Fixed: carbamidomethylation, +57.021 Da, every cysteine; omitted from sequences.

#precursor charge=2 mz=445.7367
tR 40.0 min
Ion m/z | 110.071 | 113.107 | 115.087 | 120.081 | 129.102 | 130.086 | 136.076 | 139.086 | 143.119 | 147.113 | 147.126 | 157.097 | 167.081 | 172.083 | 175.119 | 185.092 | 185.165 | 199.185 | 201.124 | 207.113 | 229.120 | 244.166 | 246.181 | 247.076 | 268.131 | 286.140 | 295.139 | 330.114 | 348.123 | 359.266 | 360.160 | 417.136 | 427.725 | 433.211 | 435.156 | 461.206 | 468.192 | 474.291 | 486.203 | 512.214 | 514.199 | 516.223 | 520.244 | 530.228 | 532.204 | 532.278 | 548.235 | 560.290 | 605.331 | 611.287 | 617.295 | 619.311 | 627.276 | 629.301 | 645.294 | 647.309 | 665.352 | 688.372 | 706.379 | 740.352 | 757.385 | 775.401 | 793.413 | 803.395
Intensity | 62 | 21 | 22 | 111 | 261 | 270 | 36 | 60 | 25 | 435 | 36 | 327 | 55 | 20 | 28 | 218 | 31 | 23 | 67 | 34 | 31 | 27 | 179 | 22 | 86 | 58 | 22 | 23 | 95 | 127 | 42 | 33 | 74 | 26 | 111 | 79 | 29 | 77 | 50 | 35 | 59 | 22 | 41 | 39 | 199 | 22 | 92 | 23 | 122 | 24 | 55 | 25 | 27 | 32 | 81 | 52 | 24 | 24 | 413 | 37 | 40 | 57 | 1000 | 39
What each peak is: 147.113 -> y(1) | 246.181 -> y(2) | 359.266 -> y(3) | 474.291 -> y(4) | 605.331 -> y(5) | 706.379 -> y(6) | 793.413 -> y(7) | 185.092 -> b(2) | 286.140 -> b(3) | 532.204 -> b(5) | 645.294 -> b(6) | 129.102 -> y(1)-H2O | 130.086 -> y(1)-NH3 | 688.372 -> y(6)-H2O | 775.401 -> y(7)-H2O | 167.081 -> b(2)-H2O | 268.131 -> b(3)-H2O | 514.199 -> b(5)-H2O | 627.276 -> b(6)-H2O | 157.097 -> a(2) | 617.295 -> a(6) | 201.124 -> int(DL-CO) | 229.120 -> int(DL) | 247.076 -> int(MD) | 330.114 -> int(TMD-H2O) | 348.123 -> int(TMD) | 360.160 -> int(MDL) | 435.156 -> int(STMD) | 461.206 -> int(TMDL)
Possible peptides:
1) PSTMDLVK, 99%
PTMs: none | Elemental formula: C38H67N9O13S | Precursor mass error: +1.1 ppm | Share of listed intensity explained: 78% | Bond coverage: 7 of 7 | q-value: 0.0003 | Source protein: ATP-dependent RNA helicase DDX50 (DDX50, Q9BQ39) | Location: 517-524 | Measured neutral mass: 889.459 Da | Peptide ends: one end was not made by the enzyme | Order not fixed by the main ion series: none

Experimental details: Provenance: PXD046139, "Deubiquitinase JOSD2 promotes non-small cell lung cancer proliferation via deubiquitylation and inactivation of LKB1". This one is from Homo sapiens. The study asks how the deubiquitinase JOSD2 promotes non-small cell lung cancer growth, and it identifies LKB1 as a substrate whose kinase activity JOSD2 suppresses. Sample conditions: material: cell lysate affinity pull-down. Proteins were cut into peptides with trypsin. Fragmentation by HCD; spectra measured on Q Exactive Plus.